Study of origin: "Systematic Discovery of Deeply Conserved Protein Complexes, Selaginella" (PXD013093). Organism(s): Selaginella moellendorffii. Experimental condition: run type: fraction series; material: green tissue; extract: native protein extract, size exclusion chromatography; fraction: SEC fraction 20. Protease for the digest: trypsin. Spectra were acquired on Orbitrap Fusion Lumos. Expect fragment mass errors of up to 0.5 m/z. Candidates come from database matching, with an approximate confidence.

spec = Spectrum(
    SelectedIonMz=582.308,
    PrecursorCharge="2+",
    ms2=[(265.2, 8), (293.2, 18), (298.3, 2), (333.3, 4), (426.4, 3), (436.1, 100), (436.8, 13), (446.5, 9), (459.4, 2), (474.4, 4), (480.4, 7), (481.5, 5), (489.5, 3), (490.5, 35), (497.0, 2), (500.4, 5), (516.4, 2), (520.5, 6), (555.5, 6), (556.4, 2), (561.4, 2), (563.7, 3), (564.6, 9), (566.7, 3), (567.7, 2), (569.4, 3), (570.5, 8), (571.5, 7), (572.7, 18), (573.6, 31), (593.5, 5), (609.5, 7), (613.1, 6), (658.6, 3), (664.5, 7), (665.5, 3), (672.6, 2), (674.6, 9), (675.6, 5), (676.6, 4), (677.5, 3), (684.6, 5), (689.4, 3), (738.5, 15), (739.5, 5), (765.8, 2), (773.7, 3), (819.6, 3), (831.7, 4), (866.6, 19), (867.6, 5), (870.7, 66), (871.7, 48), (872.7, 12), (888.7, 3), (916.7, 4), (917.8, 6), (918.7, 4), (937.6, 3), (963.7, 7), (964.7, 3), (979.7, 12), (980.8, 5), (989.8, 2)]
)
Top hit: AIIQEEFGTR
Confidence: confident
Molecular formula: C51H82N14O17 | Calculated mass: 1162.5982 Da | Explained intensity: 28% | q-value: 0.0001 | From protein: Cyanate lyase C-terminal domain-containing protein (SELMODRAFT_123163, D8SRE7) | Position in protein: 106-115 | Protein's organism: Selaginella moellendorffii | Precursor neutral mass: 1162.601 Da
Peak labels: 298.3 (b3); 333.3 (y3); 426.4 (b4); 480.4 (y4); 490.5 (y8 2+); 555.5 (b5); 556.4 (b5 isotope); 573.6 (precursor-H2O 2+); 609.5 (y5); 684.6 (b6); 738.5 (y6); 739.5 (y6 isotope); 831.7 (b7); 866.6 (y7); 867.6 (y7 isotope); 888.7 (b8); 979.7 (y8); 980.8 (y8 isotope); 989.8 (b9)